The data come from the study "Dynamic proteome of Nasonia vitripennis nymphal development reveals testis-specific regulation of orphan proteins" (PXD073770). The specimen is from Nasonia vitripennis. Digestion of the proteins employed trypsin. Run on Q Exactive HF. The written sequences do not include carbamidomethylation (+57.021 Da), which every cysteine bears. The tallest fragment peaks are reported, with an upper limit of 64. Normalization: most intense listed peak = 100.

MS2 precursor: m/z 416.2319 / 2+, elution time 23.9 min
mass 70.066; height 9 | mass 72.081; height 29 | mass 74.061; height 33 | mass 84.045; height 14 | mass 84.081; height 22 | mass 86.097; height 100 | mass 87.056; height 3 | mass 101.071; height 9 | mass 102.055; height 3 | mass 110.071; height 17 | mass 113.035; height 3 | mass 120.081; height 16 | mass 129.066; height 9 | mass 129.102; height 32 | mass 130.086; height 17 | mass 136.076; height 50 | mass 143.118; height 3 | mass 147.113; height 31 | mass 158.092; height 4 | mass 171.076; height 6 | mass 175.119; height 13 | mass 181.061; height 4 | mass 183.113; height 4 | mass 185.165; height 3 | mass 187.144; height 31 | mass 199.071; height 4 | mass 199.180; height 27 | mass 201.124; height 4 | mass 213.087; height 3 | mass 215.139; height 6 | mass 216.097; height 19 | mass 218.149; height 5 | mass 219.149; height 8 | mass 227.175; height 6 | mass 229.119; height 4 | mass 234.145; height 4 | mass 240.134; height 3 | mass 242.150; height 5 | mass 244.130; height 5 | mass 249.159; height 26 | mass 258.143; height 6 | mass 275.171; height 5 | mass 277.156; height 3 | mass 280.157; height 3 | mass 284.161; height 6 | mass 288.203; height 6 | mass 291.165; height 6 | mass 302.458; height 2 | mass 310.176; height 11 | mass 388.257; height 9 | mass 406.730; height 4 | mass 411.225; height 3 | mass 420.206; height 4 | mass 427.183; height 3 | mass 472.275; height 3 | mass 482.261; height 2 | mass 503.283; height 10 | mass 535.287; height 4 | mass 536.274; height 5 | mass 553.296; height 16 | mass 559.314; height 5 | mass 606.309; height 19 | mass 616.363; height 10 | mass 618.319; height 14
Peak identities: y1 +K (147.11) | y2 +Q (275.17) | y3 +L (388.26) | y4 +D (503.28) | y5 +L (616.36) | b2 +TN (216.10) | y1-H2O (129.10) | y1-NH3 (130.09) | y2-NH3 (258.14) | b2-NH3 (199.07) | b4-NH3 (427.18) | a1 (74.06) | imm. Q-NH3 (84.05) | imm. K-NH3 (84.08) | imm. L/I (86.10) | imm. N (87.06) | imm. Q (101.07)
Likeliest peptide: TNLDLQK
Estimated confidence: 99%
Molecular formula: C35H62N10O13
Precursor error: -0.6 ppm
Backbone bonds with an ion: 5 of 6
Observed mass: 830.449 Da
Order not shown by the fragments: T1-N2